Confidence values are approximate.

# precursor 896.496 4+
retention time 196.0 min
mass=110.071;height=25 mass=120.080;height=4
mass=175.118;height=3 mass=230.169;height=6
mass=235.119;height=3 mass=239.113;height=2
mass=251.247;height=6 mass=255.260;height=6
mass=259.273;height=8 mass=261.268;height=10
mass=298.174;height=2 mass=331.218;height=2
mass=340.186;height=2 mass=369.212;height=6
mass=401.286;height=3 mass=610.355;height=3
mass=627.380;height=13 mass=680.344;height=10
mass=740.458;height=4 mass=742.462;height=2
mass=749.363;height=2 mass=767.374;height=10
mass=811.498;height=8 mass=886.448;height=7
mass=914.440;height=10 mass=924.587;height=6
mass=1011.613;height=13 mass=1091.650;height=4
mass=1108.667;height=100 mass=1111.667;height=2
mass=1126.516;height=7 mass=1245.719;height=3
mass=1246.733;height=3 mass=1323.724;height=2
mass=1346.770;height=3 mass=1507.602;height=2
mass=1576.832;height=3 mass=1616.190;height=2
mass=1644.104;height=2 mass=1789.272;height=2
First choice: [TMT6plex]-TSFDSFPDK[TMT6plex]VAIQLNDTHPSLAIPELLR - 99%
Modifications: a TMT 6/10/11-plex tag on the N-terminus and a TMT 6/10/11-plex tag on K9
Molecular formula: C157[13C]8H262N38[15N]2O48
Calculated monoisotopic mass: 3581.9499 Da
Bonds covered: 15 of 27
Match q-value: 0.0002
Measured neutral mass: 3581.955 Da
Peak annotations: 175.12 is y_1+ +R; 401.29 is y_3+ +LL; 627.38 is y_5+ +PE; 740.46 is y_6+ +I; 811.50 is y_7+ +A; 924.59 is y_8+ +L; 1011.61 is y_9+ +S; 1108.67 is y_10+ +P; 1245.72 is y_11+ +H; 1346.77 is y_12+ +T; 331.22 is b_1+ +[TMT6plex]-T; 680.34 is b_4+ +SFD; 767.37 is b_5+ +S; 914.44 is b_6+ +F; 1126.52 is b_8+ +PD; 610.36 is y_5-NH3+; 1091.65 is y_10-NH3+; 749.36 is b_5-H2O+; 886.45 is a_6+; 235.12 is HP internal; 239.11 is TH internal; 298.17 is PSL internal; 340.19 is IPE internal; 369.21 is PSLA internal; 110.07 is imm. H; 120.08 is imm. F; 230.17 is tag ion; 1246.73 is y_11+ M+1

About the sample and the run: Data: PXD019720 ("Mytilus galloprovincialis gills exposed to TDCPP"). Source species: Mytilus galloprovincialis. Gill proteins extracted in urea/thiourea/CHAPS, pooled (4 gills), acetone-precipitated, reduced, alkylated, trypsin-digested, TMT6plex-labelled, high-pH reversed-phase fractionated (8 fractions); nanoLC-MS/MS on an LTQ Orbitrap Elite. Experimental condition: run type: fraction series; material: gills; mixed conditions: control, solvent control (acetone) and TDCPP 10 µg/L at 7 and 28 days; extract: high pH reversed-phase peptide fraction; fraction: fraction 7. The proteins had been digested by trypsin. For these measurements the instrument was LTQ Orbitrap Elite.